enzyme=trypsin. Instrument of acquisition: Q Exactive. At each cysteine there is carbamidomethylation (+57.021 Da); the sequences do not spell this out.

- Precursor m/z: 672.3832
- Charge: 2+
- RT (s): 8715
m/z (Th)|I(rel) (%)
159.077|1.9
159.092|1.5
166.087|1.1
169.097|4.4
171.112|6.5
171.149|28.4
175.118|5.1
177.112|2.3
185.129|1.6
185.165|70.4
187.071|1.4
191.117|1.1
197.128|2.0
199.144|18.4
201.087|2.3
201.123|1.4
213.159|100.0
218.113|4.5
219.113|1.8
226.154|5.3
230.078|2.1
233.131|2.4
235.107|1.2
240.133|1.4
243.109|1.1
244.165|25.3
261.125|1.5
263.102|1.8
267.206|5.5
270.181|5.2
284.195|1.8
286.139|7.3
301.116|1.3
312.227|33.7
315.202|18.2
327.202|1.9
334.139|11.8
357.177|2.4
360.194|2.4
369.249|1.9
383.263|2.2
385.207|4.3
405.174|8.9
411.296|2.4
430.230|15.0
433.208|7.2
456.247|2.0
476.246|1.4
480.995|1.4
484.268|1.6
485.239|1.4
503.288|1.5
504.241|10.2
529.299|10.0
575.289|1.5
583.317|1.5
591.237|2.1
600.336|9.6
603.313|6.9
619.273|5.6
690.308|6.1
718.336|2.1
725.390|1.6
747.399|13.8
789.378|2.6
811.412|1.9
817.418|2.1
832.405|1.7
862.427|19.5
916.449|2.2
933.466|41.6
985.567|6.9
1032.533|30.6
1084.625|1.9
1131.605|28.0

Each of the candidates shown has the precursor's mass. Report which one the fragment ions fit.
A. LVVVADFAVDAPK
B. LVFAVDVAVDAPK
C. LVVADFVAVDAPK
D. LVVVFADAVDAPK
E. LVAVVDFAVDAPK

Choose A, LVVVADFAVDAPK. Matched b and y ions stand at 13 for A, 7 for B, 10 for C, 11 for D and 11 for E.

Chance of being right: 99%
Fragment annotation: internal AD-CO = 159.077; internal AP = 169.097; internal VA = 171.112; internal VV-CO = 171.149; a2 = 185.165; internal AD = 187.071; internal FA-CO = 191.117; internal VV = 199.144; b2 = 213.159; internal FA = 219.113; y2-H2O = 226.154; internal DF-CO = 235.107; y2 = 244.165; internal DF = 263.102; internal VVA = 270.181; internal VAD = 286.139; b3 = 312.227; y3 = 315.202; internal ADF = 334.139; internal AVDA = 357.177; internal VVVA = 369.249; internal VVAD = 385.207; internal ADFA = 405.174; b4 = 411.296; y4 = 430.230; internal VADF = 433.208; y5 = 529.299; y6 = 600.336; y7 = 747.399; y8 = 862.427; y9 = 933.466; y10 = 1032.533; y11 = 1131.605